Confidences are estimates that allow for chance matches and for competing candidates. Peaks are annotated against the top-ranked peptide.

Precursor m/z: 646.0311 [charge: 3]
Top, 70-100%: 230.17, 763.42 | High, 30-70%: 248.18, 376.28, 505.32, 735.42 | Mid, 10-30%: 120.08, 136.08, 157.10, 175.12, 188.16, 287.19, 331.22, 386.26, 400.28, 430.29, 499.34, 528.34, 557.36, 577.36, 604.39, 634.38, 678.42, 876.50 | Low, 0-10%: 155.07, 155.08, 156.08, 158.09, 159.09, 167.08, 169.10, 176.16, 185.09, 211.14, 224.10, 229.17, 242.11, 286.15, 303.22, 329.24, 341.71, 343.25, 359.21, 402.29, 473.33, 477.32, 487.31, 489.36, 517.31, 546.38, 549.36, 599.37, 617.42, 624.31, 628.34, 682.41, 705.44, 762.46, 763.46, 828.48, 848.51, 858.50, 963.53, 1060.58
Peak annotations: F immonium = 120.08 | internal PS-CO = 157.10 | internal PS-H2O = 167.08 | internal PS = 185.09 | internal LP = 211.14 | internal PSG-H2O = 224.10 | whole tag = 230.17 | internal PSG = 242.11 | a1+ = 303.22 | b1+ = 331.22 | y1+ = 376.28 | a2+ = 402.29 | b2+ = 430.29 | y2-H2O+ = 487.31 | y2+ = 505.32 | a3+ = 549.36 | b3+ = 577.36 | y3+ = 604.39 | b4+ = 634.38 | y4+ = 705.44 | a5+ = 735.42 | y5+ = 762.46 | b5+ = 763.42 | a6+ = 848.51 | b6-H2O+ = 858.50 | b6+ = 876.50 | y8+ = 963.53 | b8+ = 1060.58
Best candidate: [+229.1629]-TVFGELPSGGGTVEK[+229.1629], 0.99
Molecular formula: C81[13C]8H144N18[15N]2O27
Mass error: -0.2 ppm
Intensity explained: 65%
Backbone bonds with an ion: 13 of 14
Protein: Galactose mutarotase (Galm, Q8K157)
Position in protein: 7-21
Organism: Mus musculus

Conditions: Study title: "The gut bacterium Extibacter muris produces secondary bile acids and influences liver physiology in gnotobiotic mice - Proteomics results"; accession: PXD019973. Species of origin: Mus musculus. The sample: material: liver. The peptides result from digestion with trypsin. Spectra from Q Exactive HF.